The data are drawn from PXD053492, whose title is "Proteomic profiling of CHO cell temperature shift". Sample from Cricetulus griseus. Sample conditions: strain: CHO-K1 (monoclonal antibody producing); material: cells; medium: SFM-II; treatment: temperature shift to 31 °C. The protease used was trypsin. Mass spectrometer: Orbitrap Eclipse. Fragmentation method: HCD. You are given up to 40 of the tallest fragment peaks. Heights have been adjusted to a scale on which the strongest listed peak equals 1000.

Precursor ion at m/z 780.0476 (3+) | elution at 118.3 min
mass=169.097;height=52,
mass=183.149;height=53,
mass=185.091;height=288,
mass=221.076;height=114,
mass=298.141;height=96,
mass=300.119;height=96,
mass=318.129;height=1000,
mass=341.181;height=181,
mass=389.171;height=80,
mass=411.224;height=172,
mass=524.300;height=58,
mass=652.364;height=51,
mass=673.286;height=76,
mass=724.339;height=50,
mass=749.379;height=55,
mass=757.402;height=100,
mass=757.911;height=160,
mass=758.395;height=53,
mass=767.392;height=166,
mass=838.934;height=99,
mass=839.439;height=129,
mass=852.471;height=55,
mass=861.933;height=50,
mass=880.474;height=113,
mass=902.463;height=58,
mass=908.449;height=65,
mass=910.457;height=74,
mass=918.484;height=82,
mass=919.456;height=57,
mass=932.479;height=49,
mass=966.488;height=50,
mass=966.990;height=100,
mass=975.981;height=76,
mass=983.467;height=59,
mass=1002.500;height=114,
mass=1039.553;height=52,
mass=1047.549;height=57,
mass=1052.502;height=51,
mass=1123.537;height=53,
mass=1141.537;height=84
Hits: {"LPAELQDLPGLTHQYWSAPSD": "secure"}
Calculated monoisotopic mass: 2337.1277 Da
Backbone bonds with an ion: 8 of 20
Protein match: DNA repair nuclease/redox regulator APEX1 (APE, Q9Z2J2)
Protein positions: 103-123
Taxon: Cricetulus griseus
Precursor neutral mass: 2337.121 Da
Residues whose order the peaks leave open: L1-E4, L5-Q6, P9-Q14, W16-A18, S20-D21
Labelled peaks:
* 169.097 = int(PA)
* 183.149 = a2
* 185.091 = int(PS)
* 221.076 = y2
* 298.141 = int(PAE)
* 300.119 = y3-18
* 318.129 = y3
* 411.224 = b4
* 652.364 = b6
* 749.379 = b7-18
* 757.402 = b14(2+)
* 767.392 = b7
* 838.934 = b15(2+)
* 839.439 = b15(2+) M+1
* 880.474 = b8
* 966.488 = b17-18(2+)
* 966.990 = b17-18(2+) M+1
* 1002.500 = b18-17(2+)